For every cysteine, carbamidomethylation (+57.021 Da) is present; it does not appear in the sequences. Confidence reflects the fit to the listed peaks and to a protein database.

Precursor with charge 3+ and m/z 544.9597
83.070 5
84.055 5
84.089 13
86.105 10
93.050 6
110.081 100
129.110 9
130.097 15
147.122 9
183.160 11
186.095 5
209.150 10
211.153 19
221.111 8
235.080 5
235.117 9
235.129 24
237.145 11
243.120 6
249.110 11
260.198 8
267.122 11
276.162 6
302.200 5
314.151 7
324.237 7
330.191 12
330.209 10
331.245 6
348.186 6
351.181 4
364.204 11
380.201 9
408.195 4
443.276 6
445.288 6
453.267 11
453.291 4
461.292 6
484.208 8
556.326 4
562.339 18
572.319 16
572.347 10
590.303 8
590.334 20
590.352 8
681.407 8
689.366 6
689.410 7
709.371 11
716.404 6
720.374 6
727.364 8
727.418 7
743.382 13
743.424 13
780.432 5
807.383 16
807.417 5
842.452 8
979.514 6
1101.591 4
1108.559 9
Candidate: HPLLEHVSM[Oxidation]QNALK
Certainty: 0.99
Formula: C71H117N21O21S
Calculated monoisotopic mass: 1631.8454 Da
Error: +7.3 ppm
Share of listed intensity explained: 20%
From protein: Polyamine aminopropyltransferase (speE, O25503)
Location: 173-186
Organism: Helicobacter pylori
Measured neutral mass: 1631.857 Da
Order not fixed by the main ion series: H1-P2, M9-Q10, N11-A12, L13-K14
Ion assignments:
b2	235.12
y2	260.20
b3-H2O	330.19
b6(2+)	364.20
b4-H2O	443.28
y4	445.29
b4	461.29
a5	562.34
b5-H2O	572.32
b5	590.33
b6-H2O	709.37
y6	720.37
y7	807.42

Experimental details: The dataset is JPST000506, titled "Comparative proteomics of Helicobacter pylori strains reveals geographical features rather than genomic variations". Sample details: organism: Helicobacter pylori. The sample was digested using trypsin.